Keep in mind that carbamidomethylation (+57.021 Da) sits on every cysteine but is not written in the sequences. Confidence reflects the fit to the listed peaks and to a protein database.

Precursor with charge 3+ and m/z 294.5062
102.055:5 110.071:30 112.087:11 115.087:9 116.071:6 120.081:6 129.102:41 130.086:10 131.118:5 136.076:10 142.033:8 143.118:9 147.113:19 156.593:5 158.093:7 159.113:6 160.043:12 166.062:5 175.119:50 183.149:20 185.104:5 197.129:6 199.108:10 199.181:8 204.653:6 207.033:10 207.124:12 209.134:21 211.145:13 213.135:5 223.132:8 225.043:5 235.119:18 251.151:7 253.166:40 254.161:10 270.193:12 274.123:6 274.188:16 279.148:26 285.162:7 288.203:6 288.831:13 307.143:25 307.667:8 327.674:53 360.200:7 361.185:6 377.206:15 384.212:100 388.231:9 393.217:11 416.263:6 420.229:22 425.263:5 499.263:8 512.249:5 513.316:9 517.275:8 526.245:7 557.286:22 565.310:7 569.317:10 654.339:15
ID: KVPHLCK
P(correct): 0.99
Modified residues: only the fixed ones | Molecular formula: C39H68N12O9S | Precursor error: +1.7 ppm | Matched intensity: 35% | Bond coverage: 6 of 6 | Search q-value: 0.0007 | Residues the ladder does not order: none
Peak assignments:
- 327.674: y5²⁺
- 129.102: y1-H2O
- 110.071: imm H
- 279.148: y4²⁺
- 307.143: y2
- 557.286: y4
- 420.229: y3
- 147.113: y1
- 654.339: y5
- 377.206: y6²⁺
- 211.145: b2-NH3
- 288.831: p-NH3³⁺
- 130.086: y1-NH3
- 223.132: b4-NH3²⁺

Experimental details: Digestion enzyme: trypsin. Run on Orbitrap Exploris 480, fragmented with HCD.